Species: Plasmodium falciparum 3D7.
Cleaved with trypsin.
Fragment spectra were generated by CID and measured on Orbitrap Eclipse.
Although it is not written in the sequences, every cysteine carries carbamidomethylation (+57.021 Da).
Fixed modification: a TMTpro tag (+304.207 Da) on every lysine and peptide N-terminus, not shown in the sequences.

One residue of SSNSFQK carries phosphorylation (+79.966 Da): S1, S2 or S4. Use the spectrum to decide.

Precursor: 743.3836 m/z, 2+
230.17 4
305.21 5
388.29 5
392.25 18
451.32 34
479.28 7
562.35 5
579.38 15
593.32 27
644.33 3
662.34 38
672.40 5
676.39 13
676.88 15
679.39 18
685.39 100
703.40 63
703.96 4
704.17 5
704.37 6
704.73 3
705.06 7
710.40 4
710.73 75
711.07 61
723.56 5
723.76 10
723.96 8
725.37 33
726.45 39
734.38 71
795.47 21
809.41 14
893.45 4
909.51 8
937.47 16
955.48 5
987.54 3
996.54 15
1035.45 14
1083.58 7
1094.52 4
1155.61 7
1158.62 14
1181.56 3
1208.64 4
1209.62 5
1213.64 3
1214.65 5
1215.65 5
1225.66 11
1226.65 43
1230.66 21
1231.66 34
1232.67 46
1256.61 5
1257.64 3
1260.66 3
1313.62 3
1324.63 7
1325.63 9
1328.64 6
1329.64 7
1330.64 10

S4, not S2, is consistent with b2 at 479.28, b3 at 593.32 and y4 at 893.45. Fits S4, not S1: b1 at 392.25, b2 at 479.28 and b3 at 593.32. The residue carrying it is S4: SSNS[+79.9663]FQK.

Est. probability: 99%
Annotation: 305.21 cleaved tag; 392.25 b1; 451.32 y1; 479.28 b2; 562.35 y2-NH3; 579.38 y2; 593.32 b3; 662.34 b4-H3PO4; 726.45 y3; 734.38 precursor-H2O^2+; 795.47 y4-H3PO4; 809.41 b5-H3PO4; 893.45 y4; 909.51 y5-H3PO4; 937.47 b6-H3PO4; 996.54 y6-H3PO4; 1035.45 b6; 1094.52 y6